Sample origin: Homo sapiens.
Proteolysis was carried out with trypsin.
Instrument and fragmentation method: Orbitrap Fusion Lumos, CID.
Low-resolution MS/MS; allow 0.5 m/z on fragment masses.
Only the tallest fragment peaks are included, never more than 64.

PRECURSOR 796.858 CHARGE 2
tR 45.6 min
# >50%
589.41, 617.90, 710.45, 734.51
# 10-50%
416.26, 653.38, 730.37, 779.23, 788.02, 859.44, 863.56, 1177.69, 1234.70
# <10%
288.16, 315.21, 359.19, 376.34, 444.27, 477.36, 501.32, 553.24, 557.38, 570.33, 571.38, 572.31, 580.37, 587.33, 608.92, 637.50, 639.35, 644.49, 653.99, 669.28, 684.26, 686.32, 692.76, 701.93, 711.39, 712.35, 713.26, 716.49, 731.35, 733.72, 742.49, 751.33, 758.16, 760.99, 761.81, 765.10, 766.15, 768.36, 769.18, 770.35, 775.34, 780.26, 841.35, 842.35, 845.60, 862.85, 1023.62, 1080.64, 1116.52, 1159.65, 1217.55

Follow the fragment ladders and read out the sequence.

Taking the precursor at m/z 796.858 with its charge of 2+, we get a neutral mass of 1591.701 Da.

y ions read from the C-terminal end; the starting point is water plus a proton (19.018):
y1 376.34: +357.32 = K(+229.16)
y2 477.36: +101.02 = T
y3 637.50: +160.14 = C(+57.02)
y4 734.51: +97.01 = P
y5 863.56: +129.05 = E
y6 1023.62: +160.06 = C(+57.02)
y8 1177.69: +154.07 = maybe G + P; order not shown
y9 1234.70: +57.01 = G
Delta mass, final y ion to intact peptide (MH+): 358.01 = unidentified residues

The b series goes from the N-terminus, and its starting value is a proton (1.007):
b2 288.16: +287.15 = maybe M + R, or T + W; order not shown
b3 359.19: +71.03 = A
b4 416.26: +57.07 = G
b6 570.33: +154.07 = maybe G + P; order not shown
b7 730.37: +160.04 = C(+57.02)
b8 859.44: +129.07 = E
b10 1116.52: +257.08 = maybe A + W, or C(+57.02) + P, or E + Q, or R + T; order not shown
b11 1217.55: +101.03 = T
Step from the final b ion to the whole peptide (MH+ - H2O): 357.15 = K(+229.16)

Sequence with mass gaps: [gap 287.15]AG[gap 154.07]C[Carbamidomethyl]EPC[Carbamidomethyl]TK[TMT6plex].

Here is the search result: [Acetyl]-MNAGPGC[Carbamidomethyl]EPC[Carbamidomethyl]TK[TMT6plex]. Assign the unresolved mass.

The gap of 287.15 is [Acetyl]-MN, calculated 287.094.
The gap of 154.07 is PG, calculated 154.074.
Calculated mass 1591.700 Da; observed 1591.701 Da.

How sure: 0.99
Fragment matches: 589.41 -> y8^2, 710.45 -> y11^2, 734.51 -> y4, 617.90 -> y9^2, 863.56 -> y5, 653.38 -> y10^2, 788.02 -> parent-18^2, 1177.69 -> y8, 1234.70 -> y9, 730.37 -> b7, 859.44 -> b8, 416.26 -> b4, 359.19 -> b3, 570.33 -> b6, 1023.62 -> y6, 376.34 -> y1, 580.37 -> y8-18^2, 842.35 -> b8-17, 841.35 -> b8-18, 288.16 -> b2, 477.36 -> y2, 713.26 -> b7-17, 1217.55 -> b11, 845.60 -> y5-18, 644.49 -> y10-18^2, 608.92 -> y9-18^2, 1116.52 -> b10, 731.35 -> b7 isotope, 571.38 -> b6 isotope, 637.50 -> y3